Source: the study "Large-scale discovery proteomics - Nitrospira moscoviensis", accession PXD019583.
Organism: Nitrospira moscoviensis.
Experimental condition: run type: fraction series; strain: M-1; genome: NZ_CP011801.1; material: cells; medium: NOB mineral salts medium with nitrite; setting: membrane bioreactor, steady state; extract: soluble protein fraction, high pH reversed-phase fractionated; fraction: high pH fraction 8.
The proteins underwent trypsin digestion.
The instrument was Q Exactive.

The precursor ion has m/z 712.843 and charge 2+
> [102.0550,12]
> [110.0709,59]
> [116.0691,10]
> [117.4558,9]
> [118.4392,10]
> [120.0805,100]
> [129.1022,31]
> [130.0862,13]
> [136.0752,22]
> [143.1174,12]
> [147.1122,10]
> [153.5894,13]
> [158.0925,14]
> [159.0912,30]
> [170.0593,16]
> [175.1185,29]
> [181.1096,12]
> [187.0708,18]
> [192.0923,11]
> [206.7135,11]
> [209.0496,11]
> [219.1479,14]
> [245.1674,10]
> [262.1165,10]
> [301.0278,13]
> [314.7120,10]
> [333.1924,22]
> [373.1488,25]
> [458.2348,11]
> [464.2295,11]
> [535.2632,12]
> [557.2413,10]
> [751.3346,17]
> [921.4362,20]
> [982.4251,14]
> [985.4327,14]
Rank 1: EGFGIAVSEAMWK (secure)
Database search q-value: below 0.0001 | Protein: Trehalose synthase (treT, A0A0K2GH21) | Residues: 308-320
Assignments: y1 (147.11), y2 (333.19), y3 (464.23), y4 (535.26), y6 (751.33), y8 (921.44), b2 (187.07), y1-H2O (129.10), y1-NH3 (130.09), b4-H2O (373.15), a1 (102.06), internal GFG (262.12), F immonium (120.08), W immonium (159.09)